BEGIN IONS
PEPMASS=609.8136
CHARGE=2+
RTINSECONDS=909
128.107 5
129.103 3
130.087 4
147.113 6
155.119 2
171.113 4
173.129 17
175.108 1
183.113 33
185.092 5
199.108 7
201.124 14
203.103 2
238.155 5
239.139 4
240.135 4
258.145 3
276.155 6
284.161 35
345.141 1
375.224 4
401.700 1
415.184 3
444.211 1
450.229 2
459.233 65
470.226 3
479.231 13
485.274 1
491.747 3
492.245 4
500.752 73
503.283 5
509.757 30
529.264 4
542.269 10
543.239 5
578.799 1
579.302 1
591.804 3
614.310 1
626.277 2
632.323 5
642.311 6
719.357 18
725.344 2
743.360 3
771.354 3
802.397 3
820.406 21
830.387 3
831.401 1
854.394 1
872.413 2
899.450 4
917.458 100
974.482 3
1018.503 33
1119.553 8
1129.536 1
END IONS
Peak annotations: {"147.11": "y1", "276.16": "y2", "375.22": "y3", "503.28": "y4", "632.32": "y5", "719.36": "y6", "820.41": "y7", "917.46": "y8", "459.23": "y8^2+", "1018.50": "y9", "509.76": "y9^2+", "1119.55": "y10", "201.12": "b2", "129.10": "y1-H2O", "130.09": "y1-NH3", "258.15": "y2-H2O", "485.27": "y4-H2O", "614.31": "y5-H2O", "802.40": "y7-H2O", "401.70": "y7-H2O^2+", "899.45": "y8-H2O", "450.23": "y8-H2O^2+", "500.75": "y9-H2O^2+", "183.11": "b2-H2O", "284.16": "b3-H2O", "173.13": "a2", "171.11": "internal-TP-CO", "175.11": "internal-TT-CO", "185.09": "internal-TT-H2O", "199.11": "internal-TP", "203.10": "internal-TT", "345.14": "internal-SEQ", "415.18": "internal-PTSE", "444.21": "internal-SEQV", "543.24": "internal-PTSEQ", "642.31": "internal-PTSEQV"}
Peptide matches:
1) VTTPTSEQVEK (99%)
Precursor error: -1.1 ppm
Share of listed intensity explained: 86%
Backbone bonds with an ion: 10 of 10
Order taken from the database: none

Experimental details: Taxonomy: Homo sapiens. Note that fragmentation was by HCD.